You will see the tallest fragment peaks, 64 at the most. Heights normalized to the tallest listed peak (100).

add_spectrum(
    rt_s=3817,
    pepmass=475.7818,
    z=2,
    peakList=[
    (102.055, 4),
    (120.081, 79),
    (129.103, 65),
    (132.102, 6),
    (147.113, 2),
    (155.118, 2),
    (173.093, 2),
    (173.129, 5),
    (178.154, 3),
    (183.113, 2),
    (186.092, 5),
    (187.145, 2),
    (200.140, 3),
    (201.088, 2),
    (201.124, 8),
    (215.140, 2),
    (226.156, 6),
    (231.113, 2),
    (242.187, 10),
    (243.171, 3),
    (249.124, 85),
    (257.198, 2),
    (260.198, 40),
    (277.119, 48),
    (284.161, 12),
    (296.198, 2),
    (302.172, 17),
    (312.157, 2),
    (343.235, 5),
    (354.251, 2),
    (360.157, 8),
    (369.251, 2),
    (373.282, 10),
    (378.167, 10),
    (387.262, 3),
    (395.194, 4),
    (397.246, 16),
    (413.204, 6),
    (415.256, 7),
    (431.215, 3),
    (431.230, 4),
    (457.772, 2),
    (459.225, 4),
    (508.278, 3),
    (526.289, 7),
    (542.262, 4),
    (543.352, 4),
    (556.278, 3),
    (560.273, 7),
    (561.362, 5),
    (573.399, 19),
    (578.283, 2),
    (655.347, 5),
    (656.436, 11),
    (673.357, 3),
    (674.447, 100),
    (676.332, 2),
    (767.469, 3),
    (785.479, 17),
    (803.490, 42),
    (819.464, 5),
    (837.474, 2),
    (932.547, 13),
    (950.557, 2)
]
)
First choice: FETVTIKI, almost certain, 99%
Mods: none
Formula: C45H75N9O13
Monoisotopic mass: 949.5484 Da
Precursor error: +0.6 ppm
Matched intensity: 76%
Residues the ladder does not order: V4-T5
Peaks accounted for:
132.102,y1
260.198,y2
373.282,y3
573.399,y5
674.447,y6
803.490,y7
277.119,b2
378.167,b3
578.283,b5
819.464,b7
242.187,y2-H2O
243.171,y2-NH3
656.436,y6-H2O
785.479,y7-H2O
360.157,b3-H2O
459.225,b4-H2O
560.273,b5-H2O
673.357,b6-H2O
249.124,a2
950.557,p
173.129,int TV-CO
183.113,int TV-H2O
187.145,int TI-CO
201.124,int TV
215.140,int TI
284.161,int TVT-H2O
302.172,int TVT
343.235,int TIK
415.256,int TVTI
431.215,int ETVT
102.055,imm E
120.081,imm F

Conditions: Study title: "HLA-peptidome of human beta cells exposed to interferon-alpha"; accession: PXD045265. The sample was prepared from Homo sapiens. Sample details: strain: ECN90 beta-cell line; material: pancreatic beta cells; treatment: interferon-alpha; fraction: odd HPLC fractions pool. No protease step here; the peptides were measured undigested. Data acquired on Q Exactive HF.